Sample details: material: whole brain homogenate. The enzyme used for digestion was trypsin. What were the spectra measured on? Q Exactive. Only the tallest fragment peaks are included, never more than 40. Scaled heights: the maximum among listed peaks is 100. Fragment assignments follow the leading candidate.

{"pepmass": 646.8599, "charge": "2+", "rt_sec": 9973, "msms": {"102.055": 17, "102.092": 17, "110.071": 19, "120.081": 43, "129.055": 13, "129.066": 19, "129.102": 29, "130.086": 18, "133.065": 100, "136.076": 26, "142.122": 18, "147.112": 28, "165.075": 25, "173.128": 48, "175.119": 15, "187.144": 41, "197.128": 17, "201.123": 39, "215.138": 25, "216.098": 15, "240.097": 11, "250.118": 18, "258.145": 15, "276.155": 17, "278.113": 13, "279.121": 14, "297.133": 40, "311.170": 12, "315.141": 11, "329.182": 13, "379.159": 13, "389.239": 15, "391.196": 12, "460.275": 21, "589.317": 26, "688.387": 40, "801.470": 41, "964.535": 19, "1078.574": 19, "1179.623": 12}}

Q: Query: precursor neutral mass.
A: Subtract 1.00728 from the m/z and multiply the result by 2: 1291.705 Da.

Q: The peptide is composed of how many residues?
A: 11 amino acid residues.

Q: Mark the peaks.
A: 147.11 [y1 +K], 276.16 [y2 +E], 389.24 [y3 +L], 460.28 [y4 +A], 589.32 [y5 +E], 688.39 [y6 +V], 801.47 [y7 +L], 964.54 [y8 +Y], 1078.57 [y9 +N], 1179.62 [y10 +T], 215.14 [b2 +IT], 329.18 [b3 +N], 129.10 [y1-H2O], 130.09 [y1-NH3], 258.15 [y2-H2O], 197.13 [b2-H2O], 311.17 [b3-H2O], 187.14 [a2], 216.10 [int. TN], 250.12 [int. NY-CO], 278.11 [int. NY], 379.16 [int. TNY], 391.20 [int. NYL], 102.06 [immonium E], 136.08 [immonium Y]

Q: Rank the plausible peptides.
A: ITNYLVEALEK - 99%

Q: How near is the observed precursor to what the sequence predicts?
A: The m/z calculates to 646.8585, so the error is +2.2 ppm.